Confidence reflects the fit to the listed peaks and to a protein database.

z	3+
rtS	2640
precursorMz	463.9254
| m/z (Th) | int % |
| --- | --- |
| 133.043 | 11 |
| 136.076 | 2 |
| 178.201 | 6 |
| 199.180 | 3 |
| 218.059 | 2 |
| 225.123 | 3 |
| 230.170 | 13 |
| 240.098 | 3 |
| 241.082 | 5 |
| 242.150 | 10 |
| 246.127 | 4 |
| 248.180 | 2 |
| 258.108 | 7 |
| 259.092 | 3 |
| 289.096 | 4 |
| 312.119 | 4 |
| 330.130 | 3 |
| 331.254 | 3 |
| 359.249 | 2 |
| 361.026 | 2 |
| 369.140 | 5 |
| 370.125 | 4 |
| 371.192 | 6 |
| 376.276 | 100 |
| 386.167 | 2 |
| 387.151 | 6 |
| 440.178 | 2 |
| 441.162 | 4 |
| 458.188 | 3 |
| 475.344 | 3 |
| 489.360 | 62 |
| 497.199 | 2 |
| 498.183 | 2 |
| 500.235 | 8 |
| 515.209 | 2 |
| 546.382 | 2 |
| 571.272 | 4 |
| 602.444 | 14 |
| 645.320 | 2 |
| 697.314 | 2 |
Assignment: IQEEAGC[Carbamidomethyl]LIK[TMT6plex]
Estimated confidence: 99%
Modifications: carbamidomethylation on C7 and a TMT 6/10/11-plex tag on K10 | Precursor mass error: +0.5 ppm | Explained intensity: 85% | Observed mass: 1388.754 Da | Order not shown by the fragments: I1-Q2, G6-C7
Peak assignments: y1 (376.276), y2 (489.360), y3 (602.444), b2 (242.150), b3 (371.192), b4 (500.235), b5 (571.272), y1-NH3 (359.249), b2-NH3 (225.123), internal GC[Carbamidomethyl] (218.059), internal QE-H2O (240.098), internal EE-H2O (241.082), internal QE (258.108), internal EE (259.092), internal AGC[Carbamidomethyl] (289.096), internal EEA-H2O (312.119), internal EEA (330.130), internal QEE-H2O (369.140), internal QEE (387.151), internal QEEA (458.188), immonium C(cam) (133.043), whole tag (230.170)

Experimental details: Sample origin: Mus musculus. Sample details: run type: fraction series; material: liver; genotype: Hlcs floxed; time: 24 h fasted; tmt mix: eGFP-injected control and iCre-injected Hlcs liver knockout; fraction: 23. Peptides were generated by digestion with trypsin. The spectra come from Orbitrap Fusion Lumos, and fragmentation was by HCD.